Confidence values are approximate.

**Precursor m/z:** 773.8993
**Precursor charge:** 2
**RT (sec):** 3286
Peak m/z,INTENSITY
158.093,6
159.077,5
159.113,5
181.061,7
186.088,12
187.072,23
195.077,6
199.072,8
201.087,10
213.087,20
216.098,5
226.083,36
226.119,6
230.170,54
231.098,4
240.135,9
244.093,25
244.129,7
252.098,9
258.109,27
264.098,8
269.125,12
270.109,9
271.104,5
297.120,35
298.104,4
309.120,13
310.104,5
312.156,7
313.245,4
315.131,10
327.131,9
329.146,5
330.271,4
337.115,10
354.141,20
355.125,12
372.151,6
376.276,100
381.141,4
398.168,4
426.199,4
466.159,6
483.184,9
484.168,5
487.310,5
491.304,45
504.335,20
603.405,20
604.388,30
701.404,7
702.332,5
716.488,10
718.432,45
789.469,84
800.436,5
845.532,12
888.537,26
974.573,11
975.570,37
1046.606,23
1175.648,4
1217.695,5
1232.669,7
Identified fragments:
376.276 y1 +K[TMT6plex]
491.304 y2 +D
604.388 y3 +L
718.432 y4 +N
789.469 y5 +A
888.537 y6 +V
975.570 y7 +S
1046.606 y8 +A
1175.648 y9 +E
1232.669 y10 +G
244.093 b2 +EN
315.131 b3 +A
372.151 b4 +G
701.404 y4-NH3
226.083 b2-H2O
297.120 b3-H2O
298.104 b3-NH3
354.141 b4-H2O
355.125 b4-NH3
483.184 b5-H2O
484.168 b5-NH3
216.098 a2
158.093 internal NA-CO
159.077 internal AS
186.088 internal NA
187.072 internal GE
201.087 internal EA
258.109 internal AGE
329.146 internal AGEA
230.170 whole tag
Peptide call: ENAGEASVANLDK[TMT6plex]
Certainty: confident, 99%
Could also be: none
Calculated monoisotopic mass: 1545.7838 Da; Protein match: Succinate dehydrogenase [ubiquinone] flavoprotein subunit, mitochondrial (SdhA, Q94523); Location: 484-496; Neutral mass: 1545.784 Da; Residues whose order the peaks leave open: E1-N2

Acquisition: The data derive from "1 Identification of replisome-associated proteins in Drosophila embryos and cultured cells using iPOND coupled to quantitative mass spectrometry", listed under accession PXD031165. Organism(s): Drosophila melanogaster. iPOND (isolation of proteins on nascent DNA) coupled to TMT quantitative proteomics was used to identify replication fork-associated proteins in post-MZT Drosophila embryos and cultured S2 cells. EdU pulse-labelled samples were compared with thymidine chase controls across biological replicates multiplexed in one TMT experiment per system. Experimental condition: extract: iPOND streptavidin pull-down of EdU-labelled nascent chromatin; multiplexed conditions: EdU pulse and thymidine chase replicates. Proteolysis was carried out with trypsin. Fragmentation type: HCD.